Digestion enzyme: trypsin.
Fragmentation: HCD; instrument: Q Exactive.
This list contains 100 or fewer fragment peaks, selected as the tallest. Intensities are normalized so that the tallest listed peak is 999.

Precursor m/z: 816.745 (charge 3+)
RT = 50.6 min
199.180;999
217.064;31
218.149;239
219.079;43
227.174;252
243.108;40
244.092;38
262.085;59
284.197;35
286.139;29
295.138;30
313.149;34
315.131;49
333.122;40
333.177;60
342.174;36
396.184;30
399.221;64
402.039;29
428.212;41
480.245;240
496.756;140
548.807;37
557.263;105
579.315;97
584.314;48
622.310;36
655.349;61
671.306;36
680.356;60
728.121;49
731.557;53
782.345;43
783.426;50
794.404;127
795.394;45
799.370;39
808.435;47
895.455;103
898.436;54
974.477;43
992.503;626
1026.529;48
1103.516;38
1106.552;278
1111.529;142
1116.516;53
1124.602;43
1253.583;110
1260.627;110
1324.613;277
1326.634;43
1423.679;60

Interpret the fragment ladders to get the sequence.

Taking the precursor at m/z 816.745 with its charge of 3+, we get a neutral mass of 2447.213 Da.

Series: y; read from: C-terminus; start: water plus a proton (19.018):
y2 218.149: +199.131 = a gap, perhaps A + K
y3 333.177: +115.028 = D
y4 480.245: +147.068 = F
y5 579.315: +99.070 = V
y6 680.356: +101.041 = T
y7 794.404: +114.048 = N
y8 895.455: +101.051 = T
y9 992.503: +97.048 = P
y10 1106.552: +114.049 = N
y11 1253.583: +147.031 = M(+15.99)
y12 1324.613: +71.030 = A
y13 1423.679: +99.066 = V
Going from the last y ion to the whole peptide (MH+): 1024.54 = a gap (residues unknown)

Reading from the N-terminal end, the b series starts at a proton (1.007):
b2 227.174: +226.167 = possibly L/I + L/I
b3 284.197: +57.023 = G
b4 399.221: +115.024 = D
b? 783.426: +384.205 = a gap (residues unknown)
b? 1124.602: +341.176 = a gap (residues unknown)

Joining the ladders at b 783.426 and y 1423.679: 242.12 = a gap, perhaps E + L/I, or K + N

Partial sequence: [226.167]GD[384.205][242.12]VAM(ox)NPTNTVFD[199.131].

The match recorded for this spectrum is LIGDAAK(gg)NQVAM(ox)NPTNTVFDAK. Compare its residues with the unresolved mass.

- LI: calculated 226.168, observed 226.167
- AAK(gg): calculated 384.212, observed 384.205
- NQ: calculated 242.102, observed 242.12
- AK: calculated 199.132, observed 199.131
Calculated mass 2447.211 Da; observed 2447.213 Da.

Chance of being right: 0.99
Peak assignments: 199.180 a2, 992.503 y9, 1106.552 y10, 1324.613 y12, 227.174 b2, 480.245 y4, 218.149 y2, 1111.529 y20 2+, 496.756 y9 2+, 794.404 y7, 1260.627 y12-CH4SO, 1253.583 y11, 895.455 y8, 579.315 y5, 399.221 b4, 1423.679 y13, 333.177 y3, 680.356 y6, 262.085 int M(ox)N, 783.426 b7, 315.131 int GDAA, 584.314 int K(gg)NQV, 219.079 int AM(ox), 1124.602 b10, 243.108 int NQ, 333.122 int AM(ox)N, 244.092 int GDA, 342.174 int NQV, 284.197 b3, 313.149 int NPT, 295.138 int NPT-H2O, 286.139 int IGD